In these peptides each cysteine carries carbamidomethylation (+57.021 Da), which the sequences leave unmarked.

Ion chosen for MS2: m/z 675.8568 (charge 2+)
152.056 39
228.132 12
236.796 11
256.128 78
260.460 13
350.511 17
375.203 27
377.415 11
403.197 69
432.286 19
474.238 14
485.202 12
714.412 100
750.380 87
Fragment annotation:
* 714.412 = y7
* 256.128 = b2 +[+27.9949]-LN
* 403.197 = b3 +F
* 474.238 = b4 +A
* 228.132 = a2
* 375.203 = a3
Sequence: [+27.9949]-LNFAYPATGLQK
How sure: 0.40
Observed mass: 1349.699 Da

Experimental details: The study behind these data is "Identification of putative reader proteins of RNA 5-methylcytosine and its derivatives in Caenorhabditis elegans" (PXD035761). Origin (species): Caenorhabditis elegans. Experimental condition: material: whole worm lysate, RNA bait pulldown; time: gravid adult; medium: NGM plates with E. coli HB101. The proteins were cleaved with trypsin. Data were collected on Q Exactive. Peaks come from MaxQuant's processed lists, in which most multiply charged fragments are given as 1+.